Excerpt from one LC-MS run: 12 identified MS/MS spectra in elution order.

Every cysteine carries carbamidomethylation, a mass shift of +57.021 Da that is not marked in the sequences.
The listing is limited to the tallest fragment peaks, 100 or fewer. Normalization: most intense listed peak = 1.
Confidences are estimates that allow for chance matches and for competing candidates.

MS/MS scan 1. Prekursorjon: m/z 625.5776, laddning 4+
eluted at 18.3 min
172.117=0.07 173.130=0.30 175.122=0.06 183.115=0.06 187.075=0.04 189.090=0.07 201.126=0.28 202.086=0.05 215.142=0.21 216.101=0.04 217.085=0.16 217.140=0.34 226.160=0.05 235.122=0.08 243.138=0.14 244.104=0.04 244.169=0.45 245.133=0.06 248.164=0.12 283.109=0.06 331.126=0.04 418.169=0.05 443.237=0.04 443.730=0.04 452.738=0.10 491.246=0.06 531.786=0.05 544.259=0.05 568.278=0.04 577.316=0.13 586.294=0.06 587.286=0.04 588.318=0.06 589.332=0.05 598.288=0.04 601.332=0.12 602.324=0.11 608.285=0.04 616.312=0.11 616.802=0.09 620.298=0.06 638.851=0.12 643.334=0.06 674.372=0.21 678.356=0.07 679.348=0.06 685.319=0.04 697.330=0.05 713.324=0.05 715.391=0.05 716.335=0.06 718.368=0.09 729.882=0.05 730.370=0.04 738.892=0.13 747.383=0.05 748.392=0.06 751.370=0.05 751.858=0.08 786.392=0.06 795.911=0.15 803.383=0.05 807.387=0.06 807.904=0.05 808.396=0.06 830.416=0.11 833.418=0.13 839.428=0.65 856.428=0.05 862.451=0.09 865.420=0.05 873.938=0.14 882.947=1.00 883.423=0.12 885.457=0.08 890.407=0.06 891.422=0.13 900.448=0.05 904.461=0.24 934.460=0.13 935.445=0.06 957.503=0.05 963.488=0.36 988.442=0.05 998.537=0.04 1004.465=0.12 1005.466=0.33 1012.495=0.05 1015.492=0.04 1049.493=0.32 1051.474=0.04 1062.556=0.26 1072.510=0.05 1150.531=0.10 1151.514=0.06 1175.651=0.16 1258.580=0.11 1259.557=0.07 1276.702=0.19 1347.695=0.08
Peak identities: y2 244.169, a2 215.142, b2 243.138, y18-18^2 934.460, y5 601.332, b8 885.457, b7 786.392, y8 957.503, y14^2 751.370, y15^2 807.904, b6-18 697.330, b8^2 443.237, y6 730.370, b9 998.537
Leading candidate: IEPHHTAVLGEGDSVQVENKDPK (0.90)

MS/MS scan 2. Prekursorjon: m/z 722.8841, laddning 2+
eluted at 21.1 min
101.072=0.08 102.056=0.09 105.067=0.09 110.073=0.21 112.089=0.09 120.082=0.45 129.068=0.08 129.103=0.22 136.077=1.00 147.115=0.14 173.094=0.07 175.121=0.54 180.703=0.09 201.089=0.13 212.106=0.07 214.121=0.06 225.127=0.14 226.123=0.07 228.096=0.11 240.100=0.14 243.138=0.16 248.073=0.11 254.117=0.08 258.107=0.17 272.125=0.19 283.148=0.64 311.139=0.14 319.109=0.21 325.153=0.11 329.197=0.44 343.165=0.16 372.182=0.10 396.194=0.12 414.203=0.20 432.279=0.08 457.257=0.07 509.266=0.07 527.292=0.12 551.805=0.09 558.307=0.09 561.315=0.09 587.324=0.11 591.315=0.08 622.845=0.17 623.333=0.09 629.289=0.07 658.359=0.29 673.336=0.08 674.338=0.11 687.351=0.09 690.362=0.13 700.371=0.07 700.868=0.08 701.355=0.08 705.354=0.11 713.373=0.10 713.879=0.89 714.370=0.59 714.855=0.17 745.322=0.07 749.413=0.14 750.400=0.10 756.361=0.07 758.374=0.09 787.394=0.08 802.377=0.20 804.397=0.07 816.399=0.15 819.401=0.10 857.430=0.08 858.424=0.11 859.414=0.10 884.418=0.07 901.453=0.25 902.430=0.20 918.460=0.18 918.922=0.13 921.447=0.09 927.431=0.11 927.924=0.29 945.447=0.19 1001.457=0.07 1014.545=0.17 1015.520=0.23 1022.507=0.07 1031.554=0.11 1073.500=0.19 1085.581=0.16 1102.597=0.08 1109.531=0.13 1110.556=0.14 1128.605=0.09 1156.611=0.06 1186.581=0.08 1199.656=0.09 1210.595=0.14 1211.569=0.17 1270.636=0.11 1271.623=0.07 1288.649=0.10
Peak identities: p-18^2 713.879, p-17^2 714.370, y1 175.121, y12^2 658.359, y7-17 901.453, y6-17 802.377, b5 414.203, b3 272.125, y7 918.460, y8-17 1014.545, y11^2 622.845, b4 343.165, y9-17 1085.581, y5 690.362, b2 201.089, b6 527.292, b5-18 396.194, b12 1270.636, b4-18 325.153, y10^2 587.324, y8 1031.554, y6 819.401, immonium R-17 112.089, a1 102.056, y9^2 551.805, y4 561.315, y9 1102.597, y3 432.279, y5-17 673.336, b3-18 254.117, a2 173.094, b6-18 509.266, y10-17 1156.611, internal-AAA 214.121
Leading candidate: EAAAALVEEETRR (0.99)

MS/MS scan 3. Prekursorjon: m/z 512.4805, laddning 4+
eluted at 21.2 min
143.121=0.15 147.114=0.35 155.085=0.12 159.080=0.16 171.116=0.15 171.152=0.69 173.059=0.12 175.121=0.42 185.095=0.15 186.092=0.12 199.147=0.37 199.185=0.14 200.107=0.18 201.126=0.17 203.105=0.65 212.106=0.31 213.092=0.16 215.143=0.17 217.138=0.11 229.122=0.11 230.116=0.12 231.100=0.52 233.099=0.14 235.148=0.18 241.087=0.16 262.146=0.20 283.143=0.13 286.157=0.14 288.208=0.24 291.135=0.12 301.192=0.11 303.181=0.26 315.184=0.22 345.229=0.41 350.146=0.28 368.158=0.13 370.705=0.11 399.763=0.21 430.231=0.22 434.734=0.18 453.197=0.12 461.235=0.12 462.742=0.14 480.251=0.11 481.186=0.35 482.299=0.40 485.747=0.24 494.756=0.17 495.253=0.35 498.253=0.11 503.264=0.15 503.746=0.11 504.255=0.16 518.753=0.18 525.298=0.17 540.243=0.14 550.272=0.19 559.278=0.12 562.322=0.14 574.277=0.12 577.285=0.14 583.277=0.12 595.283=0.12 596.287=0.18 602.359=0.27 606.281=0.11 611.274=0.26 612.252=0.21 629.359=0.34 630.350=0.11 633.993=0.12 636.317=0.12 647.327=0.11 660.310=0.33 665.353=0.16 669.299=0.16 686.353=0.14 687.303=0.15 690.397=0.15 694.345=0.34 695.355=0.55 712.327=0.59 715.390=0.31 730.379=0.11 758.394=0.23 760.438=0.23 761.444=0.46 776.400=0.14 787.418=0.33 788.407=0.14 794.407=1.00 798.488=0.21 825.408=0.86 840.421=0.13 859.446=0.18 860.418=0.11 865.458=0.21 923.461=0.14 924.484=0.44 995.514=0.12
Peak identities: a2 203.105, b2 231.100, y1 175.121, y3 345.229, y4 482.299, b4-18 481.186, y5 629.359, b3-18 350.146, y2 288.208, y8-18^2 485.747, y6 758.394, y7^2 430.231, y5^2 315.184, y9-18^2 550.272, y7 859.446, y8^2 494.756, b2-18 213.092, b3 368.158, y9^2 559.278, y6-18^2 370.705, y15^3 606.281
Leading candidate: ETHMMGNEEETEFHGLR (0.99)
Looks chimeric with: MEDVHQTLVAHGQALDAGR (4+, m/z 512.76): y3 303.181, b5 612.252, y8 787.418, y10 995.514

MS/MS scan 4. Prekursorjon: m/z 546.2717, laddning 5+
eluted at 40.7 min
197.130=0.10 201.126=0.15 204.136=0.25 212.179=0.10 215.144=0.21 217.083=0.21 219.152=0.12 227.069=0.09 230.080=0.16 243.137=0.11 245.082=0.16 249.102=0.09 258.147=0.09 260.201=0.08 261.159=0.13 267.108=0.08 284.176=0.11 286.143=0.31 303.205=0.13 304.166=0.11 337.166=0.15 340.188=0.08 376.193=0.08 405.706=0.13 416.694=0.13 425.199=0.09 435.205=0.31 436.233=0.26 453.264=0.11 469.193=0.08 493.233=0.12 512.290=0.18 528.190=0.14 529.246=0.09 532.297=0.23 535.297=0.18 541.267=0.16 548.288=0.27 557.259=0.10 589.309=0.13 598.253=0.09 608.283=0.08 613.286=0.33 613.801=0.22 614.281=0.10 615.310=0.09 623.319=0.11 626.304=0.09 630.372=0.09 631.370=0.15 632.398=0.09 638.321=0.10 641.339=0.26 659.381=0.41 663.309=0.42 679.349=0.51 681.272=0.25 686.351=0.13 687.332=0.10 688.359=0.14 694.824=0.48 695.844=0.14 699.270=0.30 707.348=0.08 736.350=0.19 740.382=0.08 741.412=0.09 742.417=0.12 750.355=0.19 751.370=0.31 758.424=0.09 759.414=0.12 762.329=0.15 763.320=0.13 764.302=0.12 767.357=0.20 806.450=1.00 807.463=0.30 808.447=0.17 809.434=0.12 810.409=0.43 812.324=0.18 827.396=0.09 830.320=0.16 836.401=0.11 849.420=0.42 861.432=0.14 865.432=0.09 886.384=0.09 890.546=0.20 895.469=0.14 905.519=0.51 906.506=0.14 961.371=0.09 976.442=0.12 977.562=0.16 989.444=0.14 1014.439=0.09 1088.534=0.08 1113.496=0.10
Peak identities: y10^2 694.824, y9^2 613.286, y11^2 751.370, b10^2 613.801, y5 767.357, y6 895.469, b8^2 493.233, b9 1113.496, b9^2 557.259
Leading candidate: VDERPCIDQLLYSQDKHEYYR (0.90)
Looks chimeric with: AHQVVEDGYEFFAK (3+, m/z 547.27): b3 337.166, b4 436.233, y4 512.290, y5 641.339, b8 836.401

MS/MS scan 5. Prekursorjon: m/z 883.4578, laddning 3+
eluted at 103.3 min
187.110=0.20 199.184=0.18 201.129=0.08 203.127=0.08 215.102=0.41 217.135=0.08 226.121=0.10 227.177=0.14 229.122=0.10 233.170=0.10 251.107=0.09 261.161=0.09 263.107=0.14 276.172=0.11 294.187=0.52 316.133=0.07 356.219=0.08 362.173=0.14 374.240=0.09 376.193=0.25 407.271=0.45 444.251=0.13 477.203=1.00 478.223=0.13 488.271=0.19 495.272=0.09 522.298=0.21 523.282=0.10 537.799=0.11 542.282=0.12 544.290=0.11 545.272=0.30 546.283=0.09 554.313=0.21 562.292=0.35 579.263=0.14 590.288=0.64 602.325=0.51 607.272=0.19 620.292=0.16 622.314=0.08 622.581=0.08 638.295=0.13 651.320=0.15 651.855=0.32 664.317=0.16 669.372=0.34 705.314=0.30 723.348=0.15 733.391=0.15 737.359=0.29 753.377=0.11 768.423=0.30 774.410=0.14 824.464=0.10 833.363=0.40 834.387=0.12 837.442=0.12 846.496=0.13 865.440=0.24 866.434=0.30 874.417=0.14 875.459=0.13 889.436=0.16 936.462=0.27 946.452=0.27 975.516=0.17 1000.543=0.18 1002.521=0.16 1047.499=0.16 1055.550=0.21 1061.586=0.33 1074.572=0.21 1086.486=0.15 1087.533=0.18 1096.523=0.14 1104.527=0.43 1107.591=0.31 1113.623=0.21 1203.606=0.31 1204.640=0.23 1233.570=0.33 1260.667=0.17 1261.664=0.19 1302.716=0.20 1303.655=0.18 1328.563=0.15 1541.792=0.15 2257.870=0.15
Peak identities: b10^2 602.325, y10 1104.527, y7 833.363, y11 1233.570, b11^2 651.855, b10 1203.606, y5 545.272, y6 705.314, y8 946.452, b9 1074.572, b11 1302.716, b8^2 488.271, b8 975.516, b5 620.292, y9 1047.499, b6 733.391, y10-18 1086.486, y13^2 723.348, b9^2 537.799
Leading candidate: TMHHLLLEVEVIEGTLQCPESGR (0.99)

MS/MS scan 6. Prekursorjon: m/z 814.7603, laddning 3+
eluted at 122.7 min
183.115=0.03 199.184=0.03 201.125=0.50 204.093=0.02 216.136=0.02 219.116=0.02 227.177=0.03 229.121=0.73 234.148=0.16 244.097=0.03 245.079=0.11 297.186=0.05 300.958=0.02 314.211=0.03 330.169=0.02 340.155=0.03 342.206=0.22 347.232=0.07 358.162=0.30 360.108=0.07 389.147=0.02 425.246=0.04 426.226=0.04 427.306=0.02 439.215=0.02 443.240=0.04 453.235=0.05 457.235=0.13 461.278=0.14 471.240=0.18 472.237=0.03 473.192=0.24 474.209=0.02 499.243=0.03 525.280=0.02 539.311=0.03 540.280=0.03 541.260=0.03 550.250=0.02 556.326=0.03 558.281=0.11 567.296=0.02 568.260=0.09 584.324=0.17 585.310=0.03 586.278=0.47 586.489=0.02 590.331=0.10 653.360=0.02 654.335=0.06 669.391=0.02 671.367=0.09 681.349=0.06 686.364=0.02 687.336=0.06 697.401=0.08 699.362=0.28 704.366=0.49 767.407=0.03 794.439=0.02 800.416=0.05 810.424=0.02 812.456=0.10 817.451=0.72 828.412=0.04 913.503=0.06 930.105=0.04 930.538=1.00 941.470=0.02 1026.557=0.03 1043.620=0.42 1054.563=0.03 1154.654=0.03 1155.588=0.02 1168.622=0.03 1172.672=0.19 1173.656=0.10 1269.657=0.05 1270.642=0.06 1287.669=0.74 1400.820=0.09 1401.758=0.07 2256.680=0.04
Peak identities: b6 699.362, b3 342.206, b4 471.240, a6 671.367, b6-18 681.349, b4-18 453.235, b7 828.412, b2 227.177, a3 314.211, b9 1054.563, a2 199.184, b8 941.470
Leading candidate: LLDEVEELLDEVEELLEQER (0.90)

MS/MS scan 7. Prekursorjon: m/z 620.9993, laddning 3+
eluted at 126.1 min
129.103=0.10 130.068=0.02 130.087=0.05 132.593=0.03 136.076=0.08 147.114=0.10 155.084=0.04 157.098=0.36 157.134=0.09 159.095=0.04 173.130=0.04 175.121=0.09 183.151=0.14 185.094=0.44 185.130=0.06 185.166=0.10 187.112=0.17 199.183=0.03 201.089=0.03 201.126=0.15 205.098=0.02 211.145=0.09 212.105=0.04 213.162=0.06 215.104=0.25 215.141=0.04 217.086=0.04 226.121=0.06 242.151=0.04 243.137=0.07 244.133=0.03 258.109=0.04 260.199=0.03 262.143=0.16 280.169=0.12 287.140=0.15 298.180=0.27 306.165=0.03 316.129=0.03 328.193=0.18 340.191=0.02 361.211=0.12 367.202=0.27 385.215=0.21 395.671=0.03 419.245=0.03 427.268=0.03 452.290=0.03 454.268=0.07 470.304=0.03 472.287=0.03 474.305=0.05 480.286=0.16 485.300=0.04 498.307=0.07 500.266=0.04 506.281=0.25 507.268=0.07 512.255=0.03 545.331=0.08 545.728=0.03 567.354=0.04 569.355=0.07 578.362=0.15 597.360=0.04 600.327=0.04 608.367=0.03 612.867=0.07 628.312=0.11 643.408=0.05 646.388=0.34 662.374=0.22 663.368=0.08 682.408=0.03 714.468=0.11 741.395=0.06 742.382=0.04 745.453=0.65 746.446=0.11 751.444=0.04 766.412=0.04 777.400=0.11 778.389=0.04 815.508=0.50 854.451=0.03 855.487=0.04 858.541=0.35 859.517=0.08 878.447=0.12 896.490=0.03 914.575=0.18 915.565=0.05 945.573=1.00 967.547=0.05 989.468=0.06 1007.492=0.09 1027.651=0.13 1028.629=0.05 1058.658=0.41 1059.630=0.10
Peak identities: y4 506.281, y6 662.374, y8 878.447, y7 777.400, b5 628.312, y9 1007.492, y1 175.121, a2 157.134, b6 741.395, y9-18 989.468, b2 185.130, immonium W 159.095, y3 419.245, y2 306.165
Leading candidate: ALQEWILETDGVSLMR (0.90)

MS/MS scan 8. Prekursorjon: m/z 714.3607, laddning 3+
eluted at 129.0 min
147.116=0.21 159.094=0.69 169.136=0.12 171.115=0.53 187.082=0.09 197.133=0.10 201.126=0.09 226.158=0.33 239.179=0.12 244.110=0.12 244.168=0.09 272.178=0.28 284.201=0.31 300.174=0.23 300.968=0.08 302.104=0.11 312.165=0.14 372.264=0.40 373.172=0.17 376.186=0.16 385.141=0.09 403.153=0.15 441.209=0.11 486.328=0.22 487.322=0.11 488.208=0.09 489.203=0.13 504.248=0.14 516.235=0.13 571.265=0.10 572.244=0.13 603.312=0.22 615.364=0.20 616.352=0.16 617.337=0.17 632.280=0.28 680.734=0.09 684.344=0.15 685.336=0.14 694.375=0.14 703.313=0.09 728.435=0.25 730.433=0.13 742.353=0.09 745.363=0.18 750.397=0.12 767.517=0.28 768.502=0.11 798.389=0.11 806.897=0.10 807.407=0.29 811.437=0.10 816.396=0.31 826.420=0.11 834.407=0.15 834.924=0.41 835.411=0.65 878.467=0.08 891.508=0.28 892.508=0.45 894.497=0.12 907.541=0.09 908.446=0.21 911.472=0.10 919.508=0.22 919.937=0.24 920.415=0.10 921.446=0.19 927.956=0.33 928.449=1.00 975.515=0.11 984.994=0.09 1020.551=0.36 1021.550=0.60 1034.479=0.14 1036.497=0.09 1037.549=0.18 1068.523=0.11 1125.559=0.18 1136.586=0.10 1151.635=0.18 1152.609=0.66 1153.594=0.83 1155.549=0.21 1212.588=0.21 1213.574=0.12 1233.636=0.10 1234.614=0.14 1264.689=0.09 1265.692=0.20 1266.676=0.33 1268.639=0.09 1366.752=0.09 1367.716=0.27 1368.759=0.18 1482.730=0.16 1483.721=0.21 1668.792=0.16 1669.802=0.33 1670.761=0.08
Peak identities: b9 928.449, y16^2 835.411, y16 1669.802, b18^2 919.937, y14 1483.721, y12^2 685.336, y11 1213.574, y15-17^2 798.389, y15^2 806.897, a2 201.126, y14^2 742.353
Leading candidate: VESRGEGGREELGSNSPPQR (0.90)

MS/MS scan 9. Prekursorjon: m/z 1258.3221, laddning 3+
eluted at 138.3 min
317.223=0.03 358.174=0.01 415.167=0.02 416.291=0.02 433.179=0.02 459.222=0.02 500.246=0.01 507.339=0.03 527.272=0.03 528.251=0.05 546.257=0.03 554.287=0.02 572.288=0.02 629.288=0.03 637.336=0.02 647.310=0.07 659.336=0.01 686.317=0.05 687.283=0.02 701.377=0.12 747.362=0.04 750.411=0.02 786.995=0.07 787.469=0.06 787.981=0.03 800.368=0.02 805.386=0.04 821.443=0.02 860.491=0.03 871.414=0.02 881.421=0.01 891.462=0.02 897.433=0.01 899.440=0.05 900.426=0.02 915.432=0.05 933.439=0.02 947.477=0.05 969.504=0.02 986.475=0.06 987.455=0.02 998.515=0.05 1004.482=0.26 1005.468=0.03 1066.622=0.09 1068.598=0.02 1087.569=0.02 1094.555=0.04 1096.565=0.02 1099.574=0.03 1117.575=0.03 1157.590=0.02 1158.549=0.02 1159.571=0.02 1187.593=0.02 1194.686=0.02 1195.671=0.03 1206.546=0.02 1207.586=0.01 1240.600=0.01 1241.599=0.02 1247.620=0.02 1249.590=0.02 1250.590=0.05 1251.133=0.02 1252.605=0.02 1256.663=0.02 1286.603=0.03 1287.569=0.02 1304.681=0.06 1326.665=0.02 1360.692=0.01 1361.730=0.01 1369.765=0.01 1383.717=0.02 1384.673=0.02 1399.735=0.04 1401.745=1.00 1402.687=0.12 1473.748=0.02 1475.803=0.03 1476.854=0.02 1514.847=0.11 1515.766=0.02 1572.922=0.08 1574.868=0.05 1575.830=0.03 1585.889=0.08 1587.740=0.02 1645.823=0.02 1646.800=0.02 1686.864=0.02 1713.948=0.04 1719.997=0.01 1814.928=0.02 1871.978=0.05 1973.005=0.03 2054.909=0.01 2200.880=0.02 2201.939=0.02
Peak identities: b25^2 1402.687, y10 1066.622, y15 1572.922, b8 899.440, b9 998.515, y16^2 860.491, b11 1286.603, y3 317.223, b10 1158.549, b14 1587.740, p-17^3 1252.605, y4 416.291, b7 800.368, y11 1194.686, b6 687.283, b8-18 881.421, y16 1719.997
Leading candidate: HTFGEDLVVCQIGMSSYEFPPALKPPEDLVVLGK (0.90)

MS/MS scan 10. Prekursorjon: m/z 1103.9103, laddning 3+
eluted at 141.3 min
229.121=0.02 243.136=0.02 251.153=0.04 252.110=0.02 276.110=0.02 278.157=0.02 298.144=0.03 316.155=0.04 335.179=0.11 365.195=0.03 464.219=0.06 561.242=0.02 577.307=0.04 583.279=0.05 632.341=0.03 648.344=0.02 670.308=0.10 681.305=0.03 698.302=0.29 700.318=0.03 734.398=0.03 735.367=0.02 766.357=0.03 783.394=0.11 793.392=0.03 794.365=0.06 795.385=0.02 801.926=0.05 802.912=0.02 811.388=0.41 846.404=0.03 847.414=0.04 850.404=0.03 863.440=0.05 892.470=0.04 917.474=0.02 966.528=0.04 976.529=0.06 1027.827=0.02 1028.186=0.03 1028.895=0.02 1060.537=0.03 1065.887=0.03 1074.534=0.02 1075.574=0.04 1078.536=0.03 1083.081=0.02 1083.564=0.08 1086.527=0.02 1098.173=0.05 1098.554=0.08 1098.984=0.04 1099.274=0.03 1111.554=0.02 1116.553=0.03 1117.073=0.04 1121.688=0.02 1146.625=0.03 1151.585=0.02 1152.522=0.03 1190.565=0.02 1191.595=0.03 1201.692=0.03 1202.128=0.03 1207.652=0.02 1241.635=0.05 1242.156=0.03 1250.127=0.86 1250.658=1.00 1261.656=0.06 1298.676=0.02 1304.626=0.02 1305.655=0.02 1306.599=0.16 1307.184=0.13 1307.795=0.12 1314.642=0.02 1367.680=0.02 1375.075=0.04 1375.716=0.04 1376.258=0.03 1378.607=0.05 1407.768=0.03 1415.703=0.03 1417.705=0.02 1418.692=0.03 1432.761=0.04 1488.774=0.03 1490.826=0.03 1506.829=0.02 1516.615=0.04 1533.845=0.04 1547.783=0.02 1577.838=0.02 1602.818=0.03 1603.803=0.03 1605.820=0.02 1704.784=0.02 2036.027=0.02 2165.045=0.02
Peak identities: y23^2 1250.127, b7 811.388, b6 698.302, a7 783.394, y3 335.179, a6 670.308, y4 464.219, b7-17 794.365, y8 863.440, y23-17^2 1241.635, y12 1378.607, y5 577.307, b3 316.155, b18^2 966.528, b10-18 1060.537, y20^2 1116.553, y27-18^2 1488.774, internal-NHL 365.195, y8-17 846.404, y12-17^2 681.305, b3-18 298.144, b10 1078.536, y10 1152.522, y7 735.367, y2 278.157, b5 561.242, y15 1704.784, b2 229.121, y6 648.344
Leading candidate: DISMNHLPGLLTSLLGLRPECEQSALEGMK (0.99)

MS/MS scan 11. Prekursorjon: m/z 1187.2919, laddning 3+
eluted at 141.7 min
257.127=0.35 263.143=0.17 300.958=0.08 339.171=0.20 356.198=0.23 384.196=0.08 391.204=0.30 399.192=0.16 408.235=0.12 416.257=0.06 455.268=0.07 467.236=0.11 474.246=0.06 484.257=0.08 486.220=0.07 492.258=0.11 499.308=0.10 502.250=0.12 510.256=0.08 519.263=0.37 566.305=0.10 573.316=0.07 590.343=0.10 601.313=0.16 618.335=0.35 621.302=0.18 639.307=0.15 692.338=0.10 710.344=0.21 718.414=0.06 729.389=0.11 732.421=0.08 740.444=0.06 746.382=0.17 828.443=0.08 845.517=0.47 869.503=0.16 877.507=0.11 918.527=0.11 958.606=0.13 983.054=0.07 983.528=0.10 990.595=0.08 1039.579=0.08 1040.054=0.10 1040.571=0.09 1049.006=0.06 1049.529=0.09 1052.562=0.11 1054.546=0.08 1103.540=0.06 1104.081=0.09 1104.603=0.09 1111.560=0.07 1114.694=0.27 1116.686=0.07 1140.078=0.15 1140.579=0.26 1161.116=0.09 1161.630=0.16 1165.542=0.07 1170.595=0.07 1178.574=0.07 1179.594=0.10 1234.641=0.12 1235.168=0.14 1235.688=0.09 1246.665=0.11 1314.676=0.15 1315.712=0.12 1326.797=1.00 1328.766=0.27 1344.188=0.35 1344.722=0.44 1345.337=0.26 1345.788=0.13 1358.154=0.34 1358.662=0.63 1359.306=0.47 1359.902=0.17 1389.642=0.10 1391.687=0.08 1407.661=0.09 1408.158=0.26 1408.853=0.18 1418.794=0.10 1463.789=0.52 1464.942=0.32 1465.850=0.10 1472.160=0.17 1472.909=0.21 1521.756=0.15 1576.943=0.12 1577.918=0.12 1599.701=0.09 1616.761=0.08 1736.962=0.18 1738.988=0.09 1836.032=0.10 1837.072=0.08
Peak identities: y12 1326.797, b23^2 M+1 1358.662, y7 845.517, b4 519.263, b5 618.335, b23^2 1358.154, b3 391.204, y10 1114.694, internal-VQQ 356.198, y15 1736.962, b6 746.382, b2 263.143, y22^2 1314.676, y8 958.606, y14 1576.943, y21^2 1234.641, y16^2 918.527, y16 1836.032, y20^2 1161.116, y19^2 1104.081, b7-17 828.443, y13^2 732.421, internal-QQVQ 484.257, internal-VCIH 510.256, y18^2 1039.579, internal-NELE 486.220, y17^2 983.054
Leading candidate: YVQQVQVSCFNELEVCIHPDGVIPVLTFLR (0.99)

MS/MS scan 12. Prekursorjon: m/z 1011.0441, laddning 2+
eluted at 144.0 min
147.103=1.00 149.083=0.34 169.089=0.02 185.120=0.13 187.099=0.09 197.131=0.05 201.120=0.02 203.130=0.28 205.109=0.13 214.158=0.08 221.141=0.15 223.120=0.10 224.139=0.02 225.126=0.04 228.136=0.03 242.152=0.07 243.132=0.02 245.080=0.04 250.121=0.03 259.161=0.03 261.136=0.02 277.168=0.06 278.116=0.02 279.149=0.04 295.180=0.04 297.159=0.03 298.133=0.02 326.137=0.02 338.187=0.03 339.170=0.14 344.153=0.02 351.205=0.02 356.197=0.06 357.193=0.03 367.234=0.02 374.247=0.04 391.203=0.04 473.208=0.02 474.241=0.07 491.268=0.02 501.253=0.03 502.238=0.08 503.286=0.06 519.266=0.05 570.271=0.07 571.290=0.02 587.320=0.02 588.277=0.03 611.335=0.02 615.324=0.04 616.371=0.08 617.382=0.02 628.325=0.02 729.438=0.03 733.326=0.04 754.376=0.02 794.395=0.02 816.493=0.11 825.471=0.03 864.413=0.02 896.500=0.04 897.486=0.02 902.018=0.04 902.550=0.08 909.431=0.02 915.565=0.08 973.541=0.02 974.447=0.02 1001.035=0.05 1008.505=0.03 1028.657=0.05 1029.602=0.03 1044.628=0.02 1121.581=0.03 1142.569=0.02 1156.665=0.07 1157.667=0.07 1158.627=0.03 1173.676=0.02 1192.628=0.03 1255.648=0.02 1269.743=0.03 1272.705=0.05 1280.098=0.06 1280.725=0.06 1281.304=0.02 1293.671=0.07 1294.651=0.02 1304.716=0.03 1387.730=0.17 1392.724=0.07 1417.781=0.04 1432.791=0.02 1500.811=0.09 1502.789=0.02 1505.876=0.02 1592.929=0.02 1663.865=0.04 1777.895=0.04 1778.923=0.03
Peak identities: y11 1293.671, y12 1392.724, y16^2 902.018, y10 1192.628, y9 1121.581, y8 1008.505, b6-18 611.335, y6 794.395, y7 909.431
Leading candidate: MSPLSIVTALVDKIDMCK (0.90)

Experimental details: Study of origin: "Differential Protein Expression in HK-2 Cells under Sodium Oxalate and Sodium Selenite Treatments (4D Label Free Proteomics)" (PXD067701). The sample was sourced from Homo sapiens. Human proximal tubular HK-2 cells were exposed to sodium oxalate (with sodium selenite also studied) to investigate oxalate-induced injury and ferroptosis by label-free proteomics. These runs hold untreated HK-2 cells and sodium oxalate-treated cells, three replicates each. Conditions of this sample: strain: HK-2; material: cells; treatment: sodium oxalate. Proteolysis: trypsin. Fragmentation was carried out by HCD, with Q Exactive as the instrument.